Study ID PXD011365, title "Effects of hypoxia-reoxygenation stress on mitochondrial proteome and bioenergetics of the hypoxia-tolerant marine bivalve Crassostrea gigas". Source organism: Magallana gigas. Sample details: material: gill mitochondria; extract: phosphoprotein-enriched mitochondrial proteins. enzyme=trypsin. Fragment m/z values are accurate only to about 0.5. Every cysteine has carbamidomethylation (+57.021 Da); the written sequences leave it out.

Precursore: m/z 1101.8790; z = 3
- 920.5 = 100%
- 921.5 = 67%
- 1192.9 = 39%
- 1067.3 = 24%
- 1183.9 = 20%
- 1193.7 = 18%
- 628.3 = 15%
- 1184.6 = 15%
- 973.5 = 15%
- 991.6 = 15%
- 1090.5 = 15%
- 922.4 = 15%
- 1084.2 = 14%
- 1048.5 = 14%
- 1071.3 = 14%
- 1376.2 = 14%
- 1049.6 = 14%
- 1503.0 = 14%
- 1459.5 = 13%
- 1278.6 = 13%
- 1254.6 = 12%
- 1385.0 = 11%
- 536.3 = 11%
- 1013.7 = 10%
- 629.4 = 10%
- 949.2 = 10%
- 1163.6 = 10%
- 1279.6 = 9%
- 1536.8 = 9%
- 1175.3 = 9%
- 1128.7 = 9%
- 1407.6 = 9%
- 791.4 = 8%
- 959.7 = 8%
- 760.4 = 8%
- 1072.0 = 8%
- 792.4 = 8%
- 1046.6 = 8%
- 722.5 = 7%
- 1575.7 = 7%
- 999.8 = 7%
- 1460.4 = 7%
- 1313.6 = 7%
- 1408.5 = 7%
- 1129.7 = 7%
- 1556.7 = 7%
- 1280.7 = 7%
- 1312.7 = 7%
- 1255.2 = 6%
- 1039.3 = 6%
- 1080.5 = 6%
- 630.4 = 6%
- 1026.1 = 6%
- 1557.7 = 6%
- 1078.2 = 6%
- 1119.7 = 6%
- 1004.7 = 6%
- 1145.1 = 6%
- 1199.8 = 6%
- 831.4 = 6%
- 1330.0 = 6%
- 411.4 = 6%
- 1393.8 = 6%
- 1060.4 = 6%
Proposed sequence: LWSPGQKPPLLQSYTAEEDDGAPTSVDFVR, highly likely
Mods: none
Theoretical neutral mass: 3302.6095 Da
Bond coverage: 11 of 29
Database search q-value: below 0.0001
Stretches of unproven order: L1-W2, P4-K7, P8-A16, G21-A22, P23-T24, S25-V26, D27-R30
Annotation: y4 at 536.3; y6 at 722.5; y8 at 920.5; y8 iso1 at 921.5; b17²⁺ at 949.2; b9-H2O or y9-H2O at 973.5; y9 or b9 at 991.6; b18²⁺ at 1013.7; y10 at 1048.5; b19²⁺ at 1071.3; b20-H2O²⁺ at 1119.7; b20²⁺ at 1128.7; y11 at 1163.6; b22²⁺ at 1192.9; y23²⁺ at 1254.6; y12 at 1278.6; y12 iso1 at 1279.6; b26²⁺ at 1385.0; y13 at 1407.6; y13 iso1 at 1408.5; y27²⁺ at 1459.5; y28²⁺ at 1503.0; y14 at 1536.8